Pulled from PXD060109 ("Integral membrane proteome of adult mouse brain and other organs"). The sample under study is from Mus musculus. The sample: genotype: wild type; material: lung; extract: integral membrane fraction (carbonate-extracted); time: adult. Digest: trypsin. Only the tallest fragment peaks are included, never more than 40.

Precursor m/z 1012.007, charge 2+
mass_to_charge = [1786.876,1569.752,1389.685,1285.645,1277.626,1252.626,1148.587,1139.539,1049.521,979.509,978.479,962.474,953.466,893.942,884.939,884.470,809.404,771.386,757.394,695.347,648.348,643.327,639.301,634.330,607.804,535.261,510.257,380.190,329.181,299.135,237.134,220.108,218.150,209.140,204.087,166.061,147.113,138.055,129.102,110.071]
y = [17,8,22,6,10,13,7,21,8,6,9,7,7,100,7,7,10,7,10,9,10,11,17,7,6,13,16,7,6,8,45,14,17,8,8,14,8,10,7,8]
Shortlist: {"VHPNSVHIC(+57.02)AVAVEYEAK": 0.99}
Modified residues: carbamidomethylation on C9
Molecular formula: C89H139N25O27S
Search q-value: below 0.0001
Observed mass: 2021.999 Da
Order taken from the database: P3-S5, A10-V11, Y15-E16
Peak annotations:
y16^2	893.942
b2	237.134
y12	1389.685
y10	1139.539
y2	218.150
y16	1786.876
y5	639.301
y4	510.257
y11	1252.626
b5	535.261
b12^2	643.327
y7	809.404
int PNSVHI	648.348
y12^2	695.347
a2	209.140
Imm-H	110.071
y1	147.113
int PNS	299.135
b7	771.386
b8	884.470
y17^2	962.474
y1-H2O	129.102
y17-H2O^2	953.466
b6	634.330
y16-H2O^2	884.939
y9	979.509
y3-H2O	329.181
b12	1285.645
b11^2	607.804